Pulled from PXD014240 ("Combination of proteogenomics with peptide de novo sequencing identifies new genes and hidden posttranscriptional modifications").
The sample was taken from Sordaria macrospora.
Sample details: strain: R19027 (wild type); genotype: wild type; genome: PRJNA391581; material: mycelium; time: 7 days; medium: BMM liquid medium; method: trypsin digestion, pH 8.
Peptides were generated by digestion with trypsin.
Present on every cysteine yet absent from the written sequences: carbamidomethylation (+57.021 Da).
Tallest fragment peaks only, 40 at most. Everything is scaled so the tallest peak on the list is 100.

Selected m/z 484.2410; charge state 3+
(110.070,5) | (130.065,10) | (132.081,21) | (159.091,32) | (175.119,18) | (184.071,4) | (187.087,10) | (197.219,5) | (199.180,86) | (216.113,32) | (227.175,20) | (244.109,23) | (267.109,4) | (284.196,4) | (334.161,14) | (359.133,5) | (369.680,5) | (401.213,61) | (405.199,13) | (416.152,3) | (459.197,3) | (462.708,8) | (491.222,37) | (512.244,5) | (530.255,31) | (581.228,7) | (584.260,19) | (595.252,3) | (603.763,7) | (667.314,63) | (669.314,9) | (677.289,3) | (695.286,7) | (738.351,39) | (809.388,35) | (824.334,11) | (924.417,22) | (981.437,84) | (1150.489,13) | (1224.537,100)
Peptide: ILGWGDAAHEPER
How sure: 99%
Alternatives: nothing close
PTMs: none; Molecular formula: C64H95N19O20; Calculated monoisotopic mass: 1449.7001 Da; Precursor mass error: +0.8 ppm; Intensity explained: 91%; Bonds covered: 11 of 12; Neutral mass: 1449.701 Da; Order not shown by the fragments: P11-E12
Matched peaks:
- Imm-H, 110.070
- Imm-W, 159.091
- y1+, 175.119
- a2+, 199.180
- int GW-CO, 216.113
- b2+, 227.175
- int GW, 244.109
- int HE, 267.109
- b3+, 284.196
- y5++, 334.161
- int WGD, 359.133
- y6++, 369.680
- y3+, 401.213
- y7++, 405.199
- int GWGD, 416.152
- y8++, 462.708
- y9++, 491.222
- y4-H2O+, 512.244
- y4+, 530.255
- y10++, 584.260
- y11-H2O++, 603.763
- y5+, 667.314
- y12++, 669.314
- y6+, 738.351
- y7+, 809.388
- y8+, 924.417
- y9+, 981.437
- y10-NH3+, 1150.489
- y11+, 1224.537